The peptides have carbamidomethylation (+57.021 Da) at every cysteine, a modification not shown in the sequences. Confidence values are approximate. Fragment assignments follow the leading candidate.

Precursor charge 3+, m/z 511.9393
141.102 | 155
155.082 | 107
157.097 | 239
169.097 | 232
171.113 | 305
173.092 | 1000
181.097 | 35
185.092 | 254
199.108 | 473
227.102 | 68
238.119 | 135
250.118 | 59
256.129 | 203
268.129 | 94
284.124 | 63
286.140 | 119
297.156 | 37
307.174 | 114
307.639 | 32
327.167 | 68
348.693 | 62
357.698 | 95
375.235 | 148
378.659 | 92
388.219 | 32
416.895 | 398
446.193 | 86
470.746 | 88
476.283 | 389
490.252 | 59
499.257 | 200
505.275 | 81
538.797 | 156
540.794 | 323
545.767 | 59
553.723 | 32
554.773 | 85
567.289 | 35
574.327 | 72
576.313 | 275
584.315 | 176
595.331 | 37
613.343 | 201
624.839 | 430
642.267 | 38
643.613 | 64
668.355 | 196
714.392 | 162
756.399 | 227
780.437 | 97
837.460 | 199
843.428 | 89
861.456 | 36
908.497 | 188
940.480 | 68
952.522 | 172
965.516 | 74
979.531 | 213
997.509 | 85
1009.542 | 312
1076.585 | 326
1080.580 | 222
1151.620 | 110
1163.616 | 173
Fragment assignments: 173.092 y2 +PG; 388.219 y4 +SK; 756.399 y7 +PRD; 952.522 y9 +PV; 1009.542 y10 +G; 505.275 y10++; 1080.580 y11 +A; 540.794 y11++; 1151.620 y12 +A; 576.313 y12++; 624.839 y13++ +P; 416.895 y13+++; 668.355 y14++ +S; 199.108 b2 +TP; 286.140 b3 +S; 155.082 y2-H2O; 837.460 y8-H2O; 181.097 b2-H2O; 268.129 b3-H2O; 171.113 a2; 141.102 PA-CO internal; 157.097 PS-CO internal; 169.097 PA internal; 185.092 PS internal; 238.119 SPA-H2O internal; 256.129 SPA internal; 297.156 PAAG internal; 327.167 SPAA internal; 584.315 PRDSK internal
Assignment: TPSPAAGPVPRDSKPG (confidence 99%)
Mods: none | Molecular formula: C66H108N20O22 | Monoisotopic mass: 1532.7947 Da | Cleavages seen: 9 of 15 | Protein match: Inactive phospholipase C-like protein 2 (Plcl2, Q8K394) | Order taken from the database: T1-P2, P8-V9, P10-D12, S13-K14, P15-G16

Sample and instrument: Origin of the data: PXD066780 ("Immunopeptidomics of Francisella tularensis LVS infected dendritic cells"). Data were acquired on peptides that had not been treated with a protease. Tandem mass spectra were obtained on Q Exactive.